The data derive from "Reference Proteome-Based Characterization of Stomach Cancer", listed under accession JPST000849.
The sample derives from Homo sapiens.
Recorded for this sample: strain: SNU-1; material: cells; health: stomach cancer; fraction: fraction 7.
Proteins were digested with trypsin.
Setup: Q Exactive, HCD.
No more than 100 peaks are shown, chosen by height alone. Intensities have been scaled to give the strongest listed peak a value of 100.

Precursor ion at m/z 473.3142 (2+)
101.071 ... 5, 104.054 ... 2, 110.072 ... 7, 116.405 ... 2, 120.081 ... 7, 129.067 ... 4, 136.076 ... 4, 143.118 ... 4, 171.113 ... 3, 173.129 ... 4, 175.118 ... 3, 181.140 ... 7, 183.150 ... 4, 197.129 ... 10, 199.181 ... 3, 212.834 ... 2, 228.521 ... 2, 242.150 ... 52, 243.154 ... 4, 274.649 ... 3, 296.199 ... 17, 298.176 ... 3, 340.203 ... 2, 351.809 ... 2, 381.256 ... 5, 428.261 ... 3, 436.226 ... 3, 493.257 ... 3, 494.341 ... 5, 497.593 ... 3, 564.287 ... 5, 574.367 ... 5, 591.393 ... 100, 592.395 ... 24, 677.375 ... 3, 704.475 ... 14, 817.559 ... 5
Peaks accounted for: y1 +R[Label:13C(6)] 181.14, y3 +SI 381.26, y4 +L 494.34, y5 +P 591.39, y5 2+ 296.20, y6 +L 704.48, y7 +L 817.56, b2 +GA 129.07, b3 +L 242.15, y5-NH3 574.37, a2 101.07, internal PLS 298.18, b3 isotope 243.15, y5 isotope 592.40
Top hit: GALLPLSIR[Label:13C(6)]
Est. probability: 0.99
Modified residues: a heavy SILAC label on R9
Monoisotopic mass: 944.6114 Da
Share of listed intensity explained: 75%
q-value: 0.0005
Taxon: Homo sapiens
Order taken from the database: G1-A2, S7-I8